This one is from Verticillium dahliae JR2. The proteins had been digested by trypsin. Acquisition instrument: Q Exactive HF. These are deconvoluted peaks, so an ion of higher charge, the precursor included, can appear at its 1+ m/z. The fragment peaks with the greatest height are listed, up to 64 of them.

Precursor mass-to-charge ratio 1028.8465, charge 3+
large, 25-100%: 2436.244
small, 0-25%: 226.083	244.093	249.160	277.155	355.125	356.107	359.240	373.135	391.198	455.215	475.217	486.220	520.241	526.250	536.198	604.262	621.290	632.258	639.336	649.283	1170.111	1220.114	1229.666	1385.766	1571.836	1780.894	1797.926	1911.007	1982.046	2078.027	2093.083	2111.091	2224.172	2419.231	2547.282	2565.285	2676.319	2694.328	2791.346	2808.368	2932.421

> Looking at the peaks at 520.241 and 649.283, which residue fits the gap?
The gap amounts to 129.042; the matching residue is glutamate (E) at residue mass 129.043.

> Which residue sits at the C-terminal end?
The residue is arginine (R).

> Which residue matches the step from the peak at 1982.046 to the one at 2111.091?
The observed gap, 129.045, agrees with the residue mass of glutamate (E), 129.043.

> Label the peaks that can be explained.
int NE-H2O = 226.083; int NE = 244.093; a2 = 249.160; b2 = 277.155; int NEE-H2O = 355.125; y3 = 359.240; int NEE = 373.135; b3 = 391.198; int EPDL = 455.215; int LNEE = 486.220; b4 = 520.241; int PDLEA = 526.250; a5 = 621.290; b5-NH3 = 632.258; int PDLEAL = 639.336; b5 = 649.283; y21²⁺ = 1170.111; y11 = 1229.666; y12 = 1385.766; y14 = 1571.836; y16-NH3 = 1780.894; y16 = 1797.926; y17 = 1911.007; y18 = 1982.046; y19-H2O = 2093.083; y19 = 2111.091; y20 = 2224.172; y22-NH3 = 2419.231; y22 = 2436.244; y23-H2O = 2547.282; y23 = 2565.285; y24-H2O = 2676.319; y24 = 2694.328; y25-NH3 = 2791.346; y25 = 2808.368

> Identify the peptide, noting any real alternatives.
YLNEEPDLEALPEADRPAFQAQLDALR
Conf.: very strong

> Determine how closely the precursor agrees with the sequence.
Calculated m/z: 1028.8473; error: -0.8 ppm.

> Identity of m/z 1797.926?
m/z 1797.926 is identified as y16, representing the last 16 residues (PEADRPAFQAQLDALR), charge 1+.